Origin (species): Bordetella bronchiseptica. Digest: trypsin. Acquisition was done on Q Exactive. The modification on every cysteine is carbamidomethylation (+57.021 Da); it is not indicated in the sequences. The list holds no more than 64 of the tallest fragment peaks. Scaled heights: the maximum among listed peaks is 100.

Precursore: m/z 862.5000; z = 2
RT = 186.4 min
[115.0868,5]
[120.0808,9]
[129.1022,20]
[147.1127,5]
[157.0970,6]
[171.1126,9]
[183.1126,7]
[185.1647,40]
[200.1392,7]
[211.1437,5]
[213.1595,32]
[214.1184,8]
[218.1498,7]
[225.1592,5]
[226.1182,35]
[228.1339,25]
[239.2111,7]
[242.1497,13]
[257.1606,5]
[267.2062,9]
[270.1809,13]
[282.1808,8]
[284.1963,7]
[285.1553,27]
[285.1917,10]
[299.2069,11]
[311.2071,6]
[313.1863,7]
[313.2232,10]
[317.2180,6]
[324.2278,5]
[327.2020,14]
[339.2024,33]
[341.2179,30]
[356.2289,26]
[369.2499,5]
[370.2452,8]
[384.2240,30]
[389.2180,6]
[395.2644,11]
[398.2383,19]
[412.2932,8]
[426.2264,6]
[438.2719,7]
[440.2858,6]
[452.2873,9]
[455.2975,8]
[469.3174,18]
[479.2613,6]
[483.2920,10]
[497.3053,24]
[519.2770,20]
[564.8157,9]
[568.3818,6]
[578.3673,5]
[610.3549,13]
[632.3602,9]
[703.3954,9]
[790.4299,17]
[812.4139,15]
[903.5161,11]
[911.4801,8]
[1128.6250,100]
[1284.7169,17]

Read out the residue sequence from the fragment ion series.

A neutral mass of 1722.985 Da follows from the precursor at m/z 862.5000 with charge 2+.

With water plus a proton (19.018) as the starting point, the y ladder from the C-terminus reads:
y1 147.1127: +128.0949 = K
y2 218.1498: +71.0371 = A
y3 317.2180: +99.0682 = V
y5 519.2770: +202.0590 = a mass that would fit A + M, or D + S
y6 632.3602: +113.0832 = L/I
y7 703.3954: +71.0352 = A
y8 790.4299: +87.0345 = S
y9 903.5161: +113.0862 = L/I
y11 1128.6250: +225.1089 = a mass that would fit P + Q
y(n) 1284.7169: +156.0919 = a mass that would fit R, or G + V
The gap from the last y ion to the whole peptide (MH+) is 439.28, which corresponds to unidentified residues

Starting from a proton (1.007), the b series reads from the N-terminus:
b2 213.1595: +212.1522 = a mass that would fit L/I + V
b3 284.1963: +71.0368 = A
b4 341.2179: +57.0216 = G
b5 440.2858: +99.0679 = V
b6 497.3053: +57.0195 = G

From b 497.3053, y 1128.6250 and the neutral mass: 99.07 = V

Sequence with mass gaps: [212.1522]AGVGV[225.1089]LSAL[202.0590]VAK. L stands for leucine or isoleucine, which have the same mass.

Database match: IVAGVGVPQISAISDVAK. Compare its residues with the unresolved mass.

212.1522: IV, 212.152 by calculation
225.1089: PQ, 225.111 by calculation
202.0590: SD, 202.059 by calculation
Peptide mass: 1722.988 Da (calculated).

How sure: confident, 99%
Annotation: 1128.6250 -> y11; 185.1647 -> a2; 339.2024 -> internal PQI; 213.1595 -> b2; 341.2179 -> b4; 285.1553 -> internal AGVG; 228.1339 -> internal VAG; 497.3053 -> b6; 129.1022 -> y1-H2O; 519.2770 -> y5; 1284.7169 -> y13; 790.4299 -> y8; 327.2020 -> internal VAGV; 610.3549 -> internal PQISAI; 299.2069 -> y3-H2O; 903.5161 -> y9; 313.2232 -> a4; 564.8157 -> y11²⁺; 703.3954 -> y7; 632.3602 -> y6; 214.1184 -> internal GVG; 412.2932 -> a5; 200.1392 -> y2-H2O; 218.1498 -> y2; 313.1863 -> internal GVGV; 438.2719 -> internal VPQI; 284.1963 -> b3; 317.2180 -> y3; 440.2858 -> b5; 147.1127 -> y1; 578.3673 -> b7-H2O